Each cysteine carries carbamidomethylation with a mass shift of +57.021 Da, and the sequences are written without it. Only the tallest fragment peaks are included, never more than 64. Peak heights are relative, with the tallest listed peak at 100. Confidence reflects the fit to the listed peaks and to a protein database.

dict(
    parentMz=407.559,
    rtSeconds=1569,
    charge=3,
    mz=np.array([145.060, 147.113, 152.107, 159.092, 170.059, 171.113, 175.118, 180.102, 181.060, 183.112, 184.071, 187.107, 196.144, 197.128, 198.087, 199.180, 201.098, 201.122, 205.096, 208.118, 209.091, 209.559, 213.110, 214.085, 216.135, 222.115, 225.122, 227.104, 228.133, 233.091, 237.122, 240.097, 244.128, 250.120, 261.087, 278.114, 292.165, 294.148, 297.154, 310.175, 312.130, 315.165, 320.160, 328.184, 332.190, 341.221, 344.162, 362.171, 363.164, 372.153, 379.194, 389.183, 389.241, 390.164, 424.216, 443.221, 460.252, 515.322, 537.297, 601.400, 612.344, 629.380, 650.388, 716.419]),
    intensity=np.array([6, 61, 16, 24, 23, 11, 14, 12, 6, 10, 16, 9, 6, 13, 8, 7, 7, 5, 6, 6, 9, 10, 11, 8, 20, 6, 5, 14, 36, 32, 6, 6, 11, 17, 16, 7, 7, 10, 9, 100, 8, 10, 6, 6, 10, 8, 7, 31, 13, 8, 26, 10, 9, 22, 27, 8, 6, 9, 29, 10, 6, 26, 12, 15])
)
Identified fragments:
- y1 +K, 147.113
- y2 +Y, 310.175
- y3 +N, 424.216
- y4 +L, 537.297
- y5 +L, 650.388
- b2 +LG, 171.113
- b3 +G, 228.133
- b4 +S, 315.165
- b5 +Q, 443.221
- y2-H2O, 292.165
- b4-H2O, 297.154
Best match: LGGSQQLLNYK (0.99)
PTMs: none; Molecular formula: C54H89N15O17; Calculated monoisotopic mass: 1219.6561 Da; Bond coverage: 9 of 10; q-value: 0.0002; Protein: Semenogelin-2 (SEMG2, Q02383); Location: 100-110; Organism: Homo sapiens; Neutral mass: 1219.655 Da

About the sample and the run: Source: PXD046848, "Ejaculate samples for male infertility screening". Sample: Homo sapiens. Sample conditions: material: seminal plasma; clinical group: healthy normozoospermic fertile. Cleaved with trypsin. Instrument: Q Exactive HF.